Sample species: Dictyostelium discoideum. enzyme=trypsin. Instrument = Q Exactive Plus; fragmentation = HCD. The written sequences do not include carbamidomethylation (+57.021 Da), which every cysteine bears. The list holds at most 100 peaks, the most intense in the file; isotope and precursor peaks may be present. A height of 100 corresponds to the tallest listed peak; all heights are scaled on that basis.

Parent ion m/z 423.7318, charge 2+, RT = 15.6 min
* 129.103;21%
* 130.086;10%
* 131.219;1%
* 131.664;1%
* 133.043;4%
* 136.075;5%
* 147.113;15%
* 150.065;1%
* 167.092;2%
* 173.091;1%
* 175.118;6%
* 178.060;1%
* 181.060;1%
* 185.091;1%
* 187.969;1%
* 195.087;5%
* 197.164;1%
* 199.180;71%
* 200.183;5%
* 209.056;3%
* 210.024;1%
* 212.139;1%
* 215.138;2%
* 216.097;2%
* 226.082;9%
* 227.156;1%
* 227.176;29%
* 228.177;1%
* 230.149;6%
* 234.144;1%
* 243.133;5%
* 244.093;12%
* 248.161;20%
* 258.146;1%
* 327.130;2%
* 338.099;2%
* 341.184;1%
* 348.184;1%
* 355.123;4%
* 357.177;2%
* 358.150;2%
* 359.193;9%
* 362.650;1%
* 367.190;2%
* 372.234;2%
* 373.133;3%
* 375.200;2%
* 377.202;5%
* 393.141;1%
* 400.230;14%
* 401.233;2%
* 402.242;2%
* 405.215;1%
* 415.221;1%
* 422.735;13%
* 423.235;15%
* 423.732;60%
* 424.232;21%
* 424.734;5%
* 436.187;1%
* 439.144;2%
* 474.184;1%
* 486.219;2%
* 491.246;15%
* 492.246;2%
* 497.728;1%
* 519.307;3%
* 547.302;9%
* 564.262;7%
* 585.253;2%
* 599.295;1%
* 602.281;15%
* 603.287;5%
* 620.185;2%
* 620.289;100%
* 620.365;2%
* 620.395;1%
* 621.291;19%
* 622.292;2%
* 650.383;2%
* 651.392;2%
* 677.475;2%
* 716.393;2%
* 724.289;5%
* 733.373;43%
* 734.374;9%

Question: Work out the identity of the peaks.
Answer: y1 +K 147.11 | y2 +T 248.16 | y3 +E 377.20 | y4 +N 491.25 | y5 +E 620.29 | y6 +L 733.37 | y6^2 367.19 | b2 +LL 227.18 | y1-H2O 129.10 | y1-NH3 130.09 | y2-H2O 230.15 | y3-H2O 359.19 | y5-H2O 602.28 | a2 199.18 | precursor-NH3^2 415.22 | precursor^2 423.73 | LE-CO internal 215.14 | EN-CO internal 216.10 | EN-H2O internal 226.08 | LE internal 243.13 | EN internal 244.09 | ENE-H2O internal 355.12 | LEN internal 357.18 | ENE internal 373.13 | ENET internal 474.18 | LENE internal 486.22 | a2+i 200.18 | b2+i 228.18 | precursor^2+i 424.23 | precursor^2+2i 424.73 | y4+i 492.25 | y5-H2O+i 603.29 | y5+i 621.29 | y5+2i 622.29 | y6+i 734.37

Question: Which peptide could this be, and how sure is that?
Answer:
1) LLENETK, probability 99%

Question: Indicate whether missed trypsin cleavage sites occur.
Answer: There are none.

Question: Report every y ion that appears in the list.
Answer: y1, y2, y3, y4, y5 and y6.

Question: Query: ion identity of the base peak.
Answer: The annotation at m/z 620.289 is y5, which stands for the last 5 residues (ENETK), charge 1+.